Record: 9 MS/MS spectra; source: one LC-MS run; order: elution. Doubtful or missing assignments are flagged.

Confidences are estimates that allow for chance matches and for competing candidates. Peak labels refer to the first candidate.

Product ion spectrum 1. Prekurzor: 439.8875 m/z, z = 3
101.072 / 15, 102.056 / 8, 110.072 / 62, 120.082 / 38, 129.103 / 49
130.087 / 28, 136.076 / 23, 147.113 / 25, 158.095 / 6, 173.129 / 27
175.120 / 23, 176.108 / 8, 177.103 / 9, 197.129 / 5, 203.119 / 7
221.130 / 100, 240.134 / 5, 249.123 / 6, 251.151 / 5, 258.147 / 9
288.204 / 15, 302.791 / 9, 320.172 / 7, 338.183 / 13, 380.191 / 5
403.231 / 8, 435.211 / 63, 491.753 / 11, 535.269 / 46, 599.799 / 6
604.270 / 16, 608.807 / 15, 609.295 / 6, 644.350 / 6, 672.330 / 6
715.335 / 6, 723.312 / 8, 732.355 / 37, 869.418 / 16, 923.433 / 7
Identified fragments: 147.113 = y1 +K; 732.355 = y7; 869.418 = y8 +H; 435.211 = y8^2; 491.753 = y9^2 +L; 535.269 = y10^2 +S; 608.807 = y11^2 +F; 249.123 = b2 +TF; 129.103 = y1-H2O; 130.087 = y1-NH3; 258.147 = y2-H2O; 715.335 = y7-NH3; 599.799 = y11-H2O^2; 221.130 = a2; 251.151 = internal LH; 320.172 = internal SLH-H2O; 338.183 = internal SLH; 102.056 = imm(E); 110.072 = imm(H); 120.082 = imm(F)
Best hit: TFSLHKN[-17.0265]GSSEK
How sure: 70%

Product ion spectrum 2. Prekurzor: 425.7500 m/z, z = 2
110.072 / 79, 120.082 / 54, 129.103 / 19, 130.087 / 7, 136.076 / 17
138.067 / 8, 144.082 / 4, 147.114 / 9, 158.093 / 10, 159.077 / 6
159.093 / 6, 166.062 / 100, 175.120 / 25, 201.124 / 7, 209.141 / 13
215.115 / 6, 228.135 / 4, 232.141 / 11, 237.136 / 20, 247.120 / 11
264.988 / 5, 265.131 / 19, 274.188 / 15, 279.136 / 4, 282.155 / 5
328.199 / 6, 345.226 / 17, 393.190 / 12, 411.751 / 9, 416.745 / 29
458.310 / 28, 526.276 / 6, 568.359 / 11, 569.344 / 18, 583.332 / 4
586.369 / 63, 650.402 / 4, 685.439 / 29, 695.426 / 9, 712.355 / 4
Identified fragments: 175.120 = y1 +R; 232.141 = y2 +G; 345.226 = y3 +L; 458.310 = y4 +L; 586.369 = y5 +Q; 685.439 = y6 +V; 166.062 = b1 +[+27.9949]-H; 265.131 = b2 +V; 393.190 = b3 +Q; 158.093 = y1-NH3; 215.115 = y2-NH3; 328.199 = y3-NH3; 569.344 = y5-NH3; 247.120 = b2-H2O; 138.067 = a1; 237.136 = a2; 416.745 = p-H2O^2; 228.135 = internal VQ; 110.072 = imm(H)
Best hit: [+27.9949]-HVQLLGR
How sure: 90%
Modified residues: formylation on the N-terminus
Monoisotopic mass: 849.4821 Da
Mass error: +3.9 ppm
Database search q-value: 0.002
Order taken from the database: none

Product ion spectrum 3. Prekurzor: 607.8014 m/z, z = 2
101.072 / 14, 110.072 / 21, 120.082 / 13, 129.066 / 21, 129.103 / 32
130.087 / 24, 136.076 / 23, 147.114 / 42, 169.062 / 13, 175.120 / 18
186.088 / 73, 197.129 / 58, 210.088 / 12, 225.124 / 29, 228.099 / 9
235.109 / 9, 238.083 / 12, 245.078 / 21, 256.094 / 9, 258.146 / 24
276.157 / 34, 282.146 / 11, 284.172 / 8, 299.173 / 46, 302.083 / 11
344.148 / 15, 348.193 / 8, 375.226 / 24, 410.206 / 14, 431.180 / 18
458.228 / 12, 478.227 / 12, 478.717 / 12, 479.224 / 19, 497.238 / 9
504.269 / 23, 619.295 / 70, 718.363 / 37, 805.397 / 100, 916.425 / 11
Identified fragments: 147.114 = y1 +K; 276.157 = y2 +E; 375.226 = y3 +V; 504.269 = y4 +E; 619.295 = y5 +D; 718.363 = y6 +V; 805.397 = y7 +S; 225.124 = b2 +[-18.0106]-EI; 282.146 = b3 +G; 410.206 = b4 +Q; 497.238 = b5 +S; 129.103 = y1-H2O; 130.087 = y1-NH3; 258.146 = y2-H2O; 916.425 = y8-NH3; 458.228 = y8-H2O^2; 479.224 = b5-H2O; 197.129 = a2; 186.088 = internal GQ; 245.078 = internal DE; 299.173 = internal IGQ; 344.148 = internal VDE; 431.180 = internal SVDE; 101.072 = imm(Q)
Best hit: [-18.0106]-EIGQSVDEVEK
How sure: 75%

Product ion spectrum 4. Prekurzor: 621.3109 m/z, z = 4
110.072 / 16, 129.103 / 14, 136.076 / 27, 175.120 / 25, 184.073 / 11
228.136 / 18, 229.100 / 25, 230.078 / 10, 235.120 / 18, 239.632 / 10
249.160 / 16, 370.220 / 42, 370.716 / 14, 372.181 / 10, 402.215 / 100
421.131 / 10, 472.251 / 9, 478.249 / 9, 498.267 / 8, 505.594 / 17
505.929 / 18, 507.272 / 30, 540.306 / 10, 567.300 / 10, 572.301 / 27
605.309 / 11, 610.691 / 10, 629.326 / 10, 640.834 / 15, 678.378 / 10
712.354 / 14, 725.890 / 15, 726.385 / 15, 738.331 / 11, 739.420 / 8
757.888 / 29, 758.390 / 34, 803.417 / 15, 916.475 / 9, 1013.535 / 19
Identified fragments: 175.120 = y1 +R; 478.249 = y3 +M[+15.9949]R; 239.632 = y3^2; 803.417 = y6 +PVE; 402.215 = y6^2; 572.301 = y9^2 +PKD; 640.834 = y10^2 +H; 757.888 = y12^2 +PH; 505.594 = y12^3; 605.309 = y15^3 +DLA; 739.420 = y6-CH4SO; 540.306 = y9-CH4SO^2; 725.890 = y12-CH4SO^2; 372.181 = internal PHH; 712.354 = internal PHHPKD; 110.072 = imm(H); 505.929 = y12^3 iso1; 726.385 = y12-CH4SO^2 iso1; 758.390 = y12^2 iso1
Best hit: C[+57.0215]LLN[-17.0265]NADLAPHHPKDPVEM[+15.9949]RR
How sure: 20%
Not ruled out: C[+57.0215]LLNN[-17.0265]ADLAPHHPKDPVEM[+15.9949]RR (20%)
The fragments leave the site open.

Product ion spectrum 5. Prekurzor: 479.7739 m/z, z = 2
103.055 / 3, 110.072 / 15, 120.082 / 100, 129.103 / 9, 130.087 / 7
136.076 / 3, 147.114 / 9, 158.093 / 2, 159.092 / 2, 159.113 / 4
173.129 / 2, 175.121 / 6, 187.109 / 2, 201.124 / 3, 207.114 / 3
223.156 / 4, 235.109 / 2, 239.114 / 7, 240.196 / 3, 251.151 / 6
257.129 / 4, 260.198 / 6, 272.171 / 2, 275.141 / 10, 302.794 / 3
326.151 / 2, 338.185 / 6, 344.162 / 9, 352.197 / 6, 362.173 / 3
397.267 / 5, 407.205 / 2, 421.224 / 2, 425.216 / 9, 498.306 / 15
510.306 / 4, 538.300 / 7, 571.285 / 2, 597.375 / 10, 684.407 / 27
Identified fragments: 147.114 = y1 +K; 260.198 = y2 +I; 498.306 = y4 +TH; 597.375 = y5 +V; 684.407 = y6 +S; 275.141 = b2 +[+27.9949]-VF; 362.173 = b3 +S; 129.103 = y1-H2O; 130.087 = y1-NH3; 257.129 = b2-H2O; 344.162 = b3-H2O; 159.113 = internal SV-CO; 173.129 = internal VT-CO; 187.109 = internal SV; 201.124 = internal VT; 207.114 = internal FS-CO; 223.156 = internal HI-CO; 235.109 = internal FS; 239.114 = internal TH; 251.151 = internal HI; 338.185 = internal VTH; 352.197 = internal THI; 425.216 = internal SVTH; 110.072 = imm(H); 120.082 = imm(F)
Best hit: [+27.9949]-VFSVTHIK
How sure: 85%
Modified residues: formylation on the N-terminus
Monoisotopic mass: 957.5284 Da
Mass error: +5.1 ppm
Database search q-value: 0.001
Order taken from the database: V1-F2, T5-H6

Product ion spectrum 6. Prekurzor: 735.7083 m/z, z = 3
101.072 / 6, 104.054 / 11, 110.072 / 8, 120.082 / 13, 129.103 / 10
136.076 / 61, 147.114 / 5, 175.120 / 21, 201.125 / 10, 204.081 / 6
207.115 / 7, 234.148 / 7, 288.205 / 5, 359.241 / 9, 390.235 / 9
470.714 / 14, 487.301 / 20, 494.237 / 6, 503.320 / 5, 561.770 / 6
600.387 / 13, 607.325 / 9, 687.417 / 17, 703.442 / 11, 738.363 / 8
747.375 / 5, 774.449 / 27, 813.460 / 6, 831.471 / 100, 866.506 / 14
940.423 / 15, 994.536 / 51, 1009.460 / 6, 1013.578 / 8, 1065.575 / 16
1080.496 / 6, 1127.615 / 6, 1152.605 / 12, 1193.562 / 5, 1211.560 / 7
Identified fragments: 175.120 = y1 +R; 288.205 = y2 +L; 359.241 = y3 +A; 487.301 = y4 +Q; 600.387 = y5 +I; 687.417 = y6 +S; 774.449 = y7 +S; 831.471 = y8 +G; 994.536 = y9 +Y; 1065.575 = y10 +A; 1152.605 = y11 +S; 494.237 = b4; 607.325 = b5 +L; 738.363 = b6 +M; 940.423 = b8 +SD; 470.714 = b8^2; 813.460 = y8-H2O; 561.770 = b10-H2O^2; 1193.562 = b11-H2O; 129.103 = a1; 201.125 = internal LS; 101.072 = imm(Q); 104.054 = imm(M); 110.072 = imm(H); 136.076 = imm(Y)
Best hit: [+27.9949]-KHEALMSDLSAYGSSIQALR
How sure: 70%
Not ruled out: K[+27.9949]HEALMSDLSAYGSSIQALR (10%)
The fragments leave the site open.

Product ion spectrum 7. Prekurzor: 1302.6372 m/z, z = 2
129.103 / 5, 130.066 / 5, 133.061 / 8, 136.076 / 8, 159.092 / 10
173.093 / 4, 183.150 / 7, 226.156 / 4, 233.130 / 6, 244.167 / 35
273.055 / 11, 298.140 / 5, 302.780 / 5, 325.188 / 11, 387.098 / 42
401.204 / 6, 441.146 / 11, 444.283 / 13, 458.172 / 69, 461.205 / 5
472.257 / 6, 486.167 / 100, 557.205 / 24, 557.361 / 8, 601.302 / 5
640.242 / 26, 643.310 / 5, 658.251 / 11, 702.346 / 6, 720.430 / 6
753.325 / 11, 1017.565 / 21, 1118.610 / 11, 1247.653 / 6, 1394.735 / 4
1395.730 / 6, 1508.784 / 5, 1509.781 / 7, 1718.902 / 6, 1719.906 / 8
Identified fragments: 244.167 = y2 +PK; 444.283 = y4 +SL; 720.430 = y6 +YI; 1017.565 = y9 +PEA; 1118.610 = y10 +T; 1247.653 = y11 +E; 1394.735 = y12 +F; 1718.902 = y15 +PIN; 273.055 = b2 +C[+39.9949]E; 387.098 = b3 +N; 486.167 = b4 +V; 557.205 = b5 +A; 658.251 = b6 +T; 129.103 = y1-H2O; 226.156 = y2-H2O; 640.242 = b6-H2O; 753.325 = b7-H2O; 458.172 = a4; 173.093 = internal AT; 298.140 = internal PEA; 325.188 = internal PIN; 401.204 = internal ATLD; 461.205 = internal PEAY; 472.257 = internal PINF; 601.302 = internal PINFE; 702.346 = internal PINFET; 136.076 = imm(Y); 1395.730 = y12 iso1; 1719.906 = y15 iso1
Best hit: C[+39.9949]ENVATLDPINFETPEAYISLPK
How sure: 75%

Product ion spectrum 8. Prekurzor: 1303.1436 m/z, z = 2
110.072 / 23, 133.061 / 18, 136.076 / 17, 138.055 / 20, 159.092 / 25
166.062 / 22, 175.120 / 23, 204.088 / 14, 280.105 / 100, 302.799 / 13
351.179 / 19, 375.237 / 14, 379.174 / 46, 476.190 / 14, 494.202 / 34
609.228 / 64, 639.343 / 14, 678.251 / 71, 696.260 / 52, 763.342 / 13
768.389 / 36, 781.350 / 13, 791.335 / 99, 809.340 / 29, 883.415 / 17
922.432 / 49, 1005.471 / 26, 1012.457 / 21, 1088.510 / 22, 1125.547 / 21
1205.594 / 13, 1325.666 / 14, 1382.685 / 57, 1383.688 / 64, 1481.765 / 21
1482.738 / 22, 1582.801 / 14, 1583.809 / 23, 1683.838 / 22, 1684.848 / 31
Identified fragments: 175.120 = y1 +R; 375.237 = y3 +TV; 639.343 = y5 +TY; 768.389 = y6 +E; 883.415 = y7 +D; 1012.457 = y8 +E; 1125.547 = y9 +L; 1325.666 = y11 +SL; 1382.685 = y12 +G; 1481.765 = y13 +V; 1582.801 = y14 +T; 1683.838 = y15 +T; 166.062 = b1 +[+27.9949]-H; 280.105 = b2 +N; 379.174 = b3 +V; 494.202 = b4 +D; 609.228 = b5 +D; 696.260 = b6 +S; 809.340 = b7 +L; 922.432 = b8 +L; 476.190 = b4-H2O; 678.251 = b6-H2O; 791.335 = b7-H2O; 1005.471 = b9-H2O; 1205.594 = b11-H2O; 351.179 = a3; 781.350 = a7; 110.072 = imm(H); 136.076 = imm(Y); 1383.688 = y12 iso1; 1583.809 = y14 iso1; 1684.848 = y15 iso1
Best hit: [+27.9949]-HNVDDSLLTTVGSLLEDETYTVR
How sure: 90%
Modified residues: formylation on the N-terminus
Monoisotopic mass: 2604.2555 Da
Mass error: +6.6 ppm
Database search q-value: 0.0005
Order taken from the database: S13-L14, T19-Y20, T21-V22

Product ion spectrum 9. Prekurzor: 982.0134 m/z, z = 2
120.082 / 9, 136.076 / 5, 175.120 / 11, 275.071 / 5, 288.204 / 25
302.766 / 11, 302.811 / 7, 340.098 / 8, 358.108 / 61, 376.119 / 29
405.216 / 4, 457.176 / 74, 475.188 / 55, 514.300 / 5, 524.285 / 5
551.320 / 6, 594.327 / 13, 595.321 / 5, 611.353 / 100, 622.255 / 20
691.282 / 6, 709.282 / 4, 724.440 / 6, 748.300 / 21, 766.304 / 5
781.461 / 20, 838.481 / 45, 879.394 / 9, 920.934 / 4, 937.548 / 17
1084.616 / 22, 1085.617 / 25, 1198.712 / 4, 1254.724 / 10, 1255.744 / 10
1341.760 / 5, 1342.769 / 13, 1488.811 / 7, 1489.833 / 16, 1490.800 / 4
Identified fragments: 175.120 = y1 +R; 288.204 = y2 +L; 514.300 = y4 +PE; 611.353 = y5 +P; 724.440 = y6 +L; 781.461 = y7 +G; 838.481 = y8 +G; 937.548 = y9 +V; 1084.616 = y10 +F; 1254.724 = y12 +GL; 1341.760 = y13 +S; 275.071 = b2 +[+27.9949]-DM; 376.119 = b3 +T; 475.188 = b4 +V; 622.255 = b5 +F; 709.282 = b6 +S; 766.304 = b7 +G; 879.394 = b8 +L; 594.327 = y5-NH3; 358.108 = b3-H2O; 457.176 = b4-H2O; 691.282 = b6-H2O; 748.300 = b7-H2O; 405.216 = internal FSGL; 120.082 = imm(F); 1085.617 = y10 iso1
Best hit: [+27.9949]-DMTVFSGLFVGGLPPELR
How sure: 90%
Modified residues: formylation on the N-terminus
Monoisotopic mass: 1961.9921 Da
Mass error: +10.3 ppm
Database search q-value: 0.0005
Order taken from the database: D1-M2, P15-E16

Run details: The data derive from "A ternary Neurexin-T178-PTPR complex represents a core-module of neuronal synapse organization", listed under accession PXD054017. The study's record names Mus musculus and Rattus norvegicus. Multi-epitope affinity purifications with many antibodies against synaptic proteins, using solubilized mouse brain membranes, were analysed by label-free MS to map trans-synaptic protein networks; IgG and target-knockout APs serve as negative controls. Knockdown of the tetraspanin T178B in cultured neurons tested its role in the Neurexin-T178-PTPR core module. Brain or neuron membrane fractions solubilized in CL-91, affinity-purified, run briefly on SDS-PAGE, lanes cut in two sections, in-gel trypsin digest; nanoLC C18, acetic acid/acetonitrile gradient, Orbitrap Elite (CID top10) or Q Exactive HF-X (HCD top25), positive mode. The digest was prepared with trypsin. Fragmentation used: HCD.